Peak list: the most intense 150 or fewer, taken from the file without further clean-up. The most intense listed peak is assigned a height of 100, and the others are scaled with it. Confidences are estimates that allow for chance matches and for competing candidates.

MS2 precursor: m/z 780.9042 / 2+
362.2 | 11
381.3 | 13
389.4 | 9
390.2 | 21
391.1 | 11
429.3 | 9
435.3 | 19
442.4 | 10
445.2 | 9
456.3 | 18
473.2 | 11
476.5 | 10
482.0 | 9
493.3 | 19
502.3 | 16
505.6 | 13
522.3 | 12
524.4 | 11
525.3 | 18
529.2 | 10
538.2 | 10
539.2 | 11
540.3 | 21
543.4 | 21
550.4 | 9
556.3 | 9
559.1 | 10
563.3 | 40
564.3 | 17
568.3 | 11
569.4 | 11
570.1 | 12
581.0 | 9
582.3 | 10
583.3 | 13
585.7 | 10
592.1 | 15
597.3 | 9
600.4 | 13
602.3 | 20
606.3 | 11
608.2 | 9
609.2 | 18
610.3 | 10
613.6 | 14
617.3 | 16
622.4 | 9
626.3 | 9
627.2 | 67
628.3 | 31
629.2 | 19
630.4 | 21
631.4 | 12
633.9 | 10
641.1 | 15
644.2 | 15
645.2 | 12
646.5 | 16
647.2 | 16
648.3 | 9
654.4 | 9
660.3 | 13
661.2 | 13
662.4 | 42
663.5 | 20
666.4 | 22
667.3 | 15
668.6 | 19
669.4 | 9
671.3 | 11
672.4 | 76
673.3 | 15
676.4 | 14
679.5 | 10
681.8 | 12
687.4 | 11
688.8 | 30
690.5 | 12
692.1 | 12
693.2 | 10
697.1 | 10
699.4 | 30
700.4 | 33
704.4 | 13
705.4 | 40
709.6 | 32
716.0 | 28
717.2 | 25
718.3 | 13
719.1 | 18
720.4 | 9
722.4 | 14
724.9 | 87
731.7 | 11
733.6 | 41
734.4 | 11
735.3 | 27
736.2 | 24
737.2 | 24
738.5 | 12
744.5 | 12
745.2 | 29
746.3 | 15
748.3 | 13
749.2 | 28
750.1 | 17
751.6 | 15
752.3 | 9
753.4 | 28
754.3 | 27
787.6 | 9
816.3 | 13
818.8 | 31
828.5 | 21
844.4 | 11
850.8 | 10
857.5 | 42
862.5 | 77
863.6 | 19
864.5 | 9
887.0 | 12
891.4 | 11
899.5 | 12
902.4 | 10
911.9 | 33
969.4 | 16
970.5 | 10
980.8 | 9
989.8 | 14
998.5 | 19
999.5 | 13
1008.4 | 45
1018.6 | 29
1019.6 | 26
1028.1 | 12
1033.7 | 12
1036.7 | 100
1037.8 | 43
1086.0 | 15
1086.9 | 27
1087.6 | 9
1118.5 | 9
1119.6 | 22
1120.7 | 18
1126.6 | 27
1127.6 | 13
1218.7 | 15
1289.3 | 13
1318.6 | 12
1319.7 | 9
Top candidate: AAADLTGVEAVQYPR - high, 99%
Modifications: none; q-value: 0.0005; Protein match: protein disulfide-isomerase (TCDM_14523, V5DR98); Residues: 313-327; Organism: Trypanosoma cruzi; Precursor neutral mass: 1559.794 Da
What each peak is:
* 435.3 = y3
* 525.3 = b6-H2O
* 543.4 = b6
* 563.3 = y4
* 564.3 = y4 isotope
* 582.3 = b7-H2O
* 600.4 = b7
* 662.4 = y5
* 663.5 = y5 isotope
* 699.4 = b8
* 733.6 = y6
* 734.4 = y6 isotope
* 828.5 = b9
* 862.5 = y7
* 863.6 = y7 isotope
* 899.5 = b10
* 998.5 = b11
* 999.5 = b11 isotope
* 1018.6 = y9
* 1119.6 = y10
* 1120.7 = y10 isotope
* 1126.6 = b12
* 1127.6 = b12 isotope

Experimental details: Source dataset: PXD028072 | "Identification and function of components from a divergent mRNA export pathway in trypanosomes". The origin of the sample is Trypanosoma cruzi Dm28c. The peptides result from digestion with trypsin. Instrument for these spectra: LTQ Orbitrap XL ETD. MS2 resolution: low (0.5 m/z tolerance).